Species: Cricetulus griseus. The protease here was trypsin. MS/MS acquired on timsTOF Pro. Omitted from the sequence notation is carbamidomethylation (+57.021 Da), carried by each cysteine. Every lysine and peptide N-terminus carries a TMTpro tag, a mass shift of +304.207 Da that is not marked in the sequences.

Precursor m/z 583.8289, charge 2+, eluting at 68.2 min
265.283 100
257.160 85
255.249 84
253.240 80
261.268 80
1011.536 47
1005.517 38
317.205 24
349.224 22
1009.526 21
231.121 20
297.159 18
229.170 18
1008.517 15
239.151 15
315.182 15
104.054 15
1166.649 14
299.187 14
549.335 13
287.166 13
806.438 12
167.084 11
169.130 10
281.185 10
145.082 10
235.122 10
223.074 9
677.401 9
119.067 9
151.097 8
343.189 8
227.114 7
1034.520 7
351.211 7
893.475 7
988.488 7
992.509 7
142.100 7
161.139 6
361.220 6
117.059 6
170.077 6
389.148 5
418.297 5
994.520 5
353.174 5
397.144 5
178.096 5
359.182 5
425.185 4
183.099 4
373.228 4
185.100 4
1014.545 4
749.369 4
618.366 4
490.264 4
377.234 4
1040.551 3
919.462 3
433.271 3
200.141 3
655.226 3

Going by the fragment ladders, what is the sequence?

Converting the precursor at m/z 583.8289 (2+) to neutral mass gives 1165.643 Da.

y ions read from the C-terminal end; the starting point is water plus a proton (19.018):
y? 361.220: +342.202 = a gap (residues unknown)
y? 490.264: +129.044 = E
y? 749.369: +259.105 = a gap that could be C(+57.02) + V, or M + Q
What remains between the final y ion and the whole peptide (MH+)? 417.28 = L/I with the terminal +304.21

Reading from the N-terminal end, the b series starts at a proton (1.007):
b1 418.297: +417.290 = L/I with the terminal +304.21
b2 549.335: +131.038 = M
b3 677.401: +128.066 = Q
b4 806.438: +129.037 = E
b5 893.475: +87.037 = S
Last b ion to MH+ minus water: 255.16 = a gap that could be R + V

What the steps support is LMQES{255.16}; they leave the rest open. I and L are not distinguished.

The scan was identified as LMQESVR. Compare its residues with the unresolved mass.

255.16 Da is VR, whose residues add up to 255.170.
The peptide's calculated mass is 1165.645 Da.

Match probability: 90%
Ion assignments: y3 361.220 | y4 490.264 | y6 749.369 | b1 418.297 | b2 549.335 | b3 677.401 | b4 806.438 | b5 893.475 | y2-NH3 257.160 | parent 1166.649 | M immonium 104.054